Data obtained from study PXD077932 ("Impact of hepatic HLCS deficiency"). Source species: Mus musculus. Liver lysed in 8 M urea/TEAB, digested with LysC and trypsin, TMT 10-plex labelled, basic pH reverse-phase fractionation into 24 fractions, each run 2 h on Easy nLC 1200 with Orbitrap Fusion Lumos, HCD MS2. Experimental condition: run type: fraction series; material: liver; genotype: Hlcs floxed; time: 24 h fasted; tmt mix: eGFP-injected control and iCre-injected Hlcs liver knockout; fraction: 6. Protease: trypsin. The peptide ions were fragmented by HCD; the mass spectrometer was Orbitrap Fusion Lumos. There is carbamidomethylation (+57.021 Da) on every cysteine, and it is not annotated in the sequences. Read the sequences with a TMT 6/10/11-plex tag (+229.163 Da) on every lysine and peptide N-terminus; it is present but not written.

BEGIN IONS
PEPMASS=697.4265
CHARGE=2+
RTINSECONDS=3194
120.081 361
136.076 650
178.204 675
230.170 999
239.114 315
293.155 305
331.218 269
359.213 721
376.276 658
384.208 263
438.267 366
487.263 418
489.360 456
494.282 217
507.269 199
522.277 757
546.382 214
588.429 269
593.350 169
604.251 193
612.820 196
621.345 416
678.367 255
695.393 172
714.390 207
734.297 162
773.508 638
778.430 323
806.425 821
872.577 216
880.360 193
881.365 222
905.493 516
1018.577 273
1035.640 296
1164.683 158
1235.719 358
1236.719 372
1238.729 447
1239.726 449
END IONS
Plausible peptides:
1. EYVGQVLK [0.99]
Chemical formula: C59[13C]8H110N12[15N]2O17
Monoisotopic mass: 1392.8382 Da
Explained intensity: 59%
Cleavages seen: 7 of 7
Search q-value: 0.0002
Protein match: Interferon regulatory factor 3 (Irf3, P70671)
Position in protein: 252-259
Organism: Mus musculus
Interpreted peaks: 230.17 (intact tag); 806.43 (b5); 522.28 (b2); 359.21 (b1); 376.28 (y1); 136.08 (imm. Y); 773.51 (y5); 905.49 (b6); 489.36 (y2); 621.35 (b3); 778.43 (a5); 1035.64 (y7); 1018.58 (b7); 331.22 (a1); 588.43 (y3); 678.37 (b4); 494.28 (a2); 872.58 (y6); 593.35 (a3)